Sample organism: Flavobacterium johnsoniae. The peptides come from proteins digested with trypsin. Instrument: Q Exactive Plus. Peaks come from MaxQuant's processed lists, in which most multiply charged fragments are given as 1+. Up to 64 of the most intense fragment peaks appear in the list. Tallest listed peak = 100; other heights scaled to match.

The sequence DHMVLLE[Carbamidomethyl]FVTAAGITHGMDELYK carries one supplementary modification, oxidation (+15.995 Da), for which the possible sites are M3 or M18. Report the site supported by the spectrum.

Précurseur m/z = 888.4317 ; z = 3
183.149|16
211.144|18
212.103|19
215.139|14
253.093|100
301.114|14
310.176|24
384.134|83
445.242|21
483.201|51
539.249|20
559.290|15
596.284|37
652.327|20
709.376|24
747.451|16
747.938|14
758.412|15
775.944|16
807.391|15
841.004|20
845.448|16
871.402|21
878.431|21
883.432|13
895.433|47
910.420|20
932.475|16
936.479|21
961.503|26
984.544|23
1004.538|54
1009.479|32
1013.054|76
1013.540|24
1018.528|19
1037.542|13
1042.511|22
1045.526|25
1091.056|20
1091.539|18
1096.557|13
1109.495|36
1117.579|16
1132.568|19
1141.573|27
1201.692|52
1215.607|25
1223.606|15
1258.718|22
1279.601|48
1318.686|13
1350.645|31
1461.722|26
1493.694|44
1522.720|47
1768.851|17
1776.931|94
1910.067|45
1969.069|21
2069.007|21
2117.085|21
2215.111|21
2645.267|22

The site is M18, and the peptide is written DHMVLLE[Carbamidomethyl]FVTAAGITHGM[Oxidation]DELYK. Compatible with b(3) at 384.134, b(4) at 483.201 and y(11) at 1279.601: M18. Not compatible: M3.

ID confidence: 0.90
Explained peaks: 253.09 -> b(2) | 310.18 -> y(2) | 384.13 -> b(3) | 483.20 -> b(4) | 596.28 -> b(5) | 709.38 -> b(6) | 807.39 -> y(7)-CH4SO | 871.40 -> y(7) | 895.43 -> b(7) | 1042.51 -> b(8) | 1091.06 -> y(19)²⁺ | 1109.50 -> y(9) | 1141.57 -> b(9) | 1215.61 -> y(11)-CH4SO | 1279.60 -> y(11) | 1350.65 -> y(12) | 1522.72 -> y(14) | 1768.85 -> y(16) | 2117.09 -> y(19)-CH4SO